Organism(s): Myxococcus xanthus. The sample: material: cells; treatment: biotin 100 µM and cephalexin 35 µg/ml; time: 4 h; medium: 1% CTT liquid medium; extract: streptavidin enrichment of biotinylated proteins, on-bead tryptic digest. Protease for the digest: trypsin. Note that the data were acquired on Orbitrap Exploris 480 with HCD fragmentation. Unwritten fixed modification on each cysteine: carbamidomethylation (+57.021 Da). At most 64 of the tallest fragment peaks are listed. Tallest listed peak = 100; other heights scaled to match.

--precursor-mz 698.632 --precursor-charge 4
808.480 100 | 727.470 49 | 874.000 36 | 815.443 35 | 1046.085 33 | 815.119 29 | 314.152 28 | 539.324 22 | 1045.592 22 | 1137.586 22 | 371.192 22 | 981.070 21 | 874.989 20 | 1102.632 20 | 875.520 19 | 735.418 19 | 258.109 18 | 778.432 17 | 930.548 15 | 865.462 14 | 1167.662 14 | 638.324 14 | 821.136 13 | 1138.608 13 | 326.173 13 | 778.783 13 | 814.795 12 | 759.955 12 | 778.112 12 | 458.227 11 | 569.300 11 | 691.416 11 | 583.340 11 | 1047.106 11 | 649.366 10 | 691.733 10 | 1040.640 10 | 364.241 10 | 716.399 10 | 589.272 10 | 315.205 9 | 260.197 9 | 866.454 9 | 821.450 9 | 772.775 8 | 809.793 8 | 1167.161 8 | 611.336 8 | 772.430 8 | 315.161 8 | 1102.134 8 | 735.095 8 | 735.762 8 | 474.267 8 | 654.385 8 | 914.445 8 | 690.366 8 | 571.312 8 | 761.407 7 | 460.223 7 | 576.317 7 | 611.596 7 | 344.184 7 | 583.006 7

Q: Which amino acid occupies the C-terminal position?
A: The residue is lysine (K).

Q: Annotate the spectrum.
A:
260.197	y2 +IK
727.470	y7
364.241	y7++
1040.640	y10 +NAK
691.416	y13++ +DLI
759.955	y14++ +H
808.480	y15++ +P
539.324	y15+++
874.000	y16++ +M
583.006	y16+++
930.548	y17++ +L
981.070	y18++ +T
654.385	y18+++
1045.592	y19++ +E
1102.134	y20++ +I
735.095	y20+++
778.112	y21+++ +E
460.223	b4
589.272	b5 +E
314.152	b3-H2O
914.445	b8-H2O
258.109	int(QE)
326.173	int(IET-H2O)
344.184	int(IET)
371.192	int(LQE)
458.227	int(SLQE)
576.317	int(PHDLI)
583.340	y16+++ isotope
1046.085	y19++ isotope
1102.632	y20++ isotope

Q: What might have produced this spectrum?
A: MSLQEIETLMPHDLINAKPVTAVIK 99%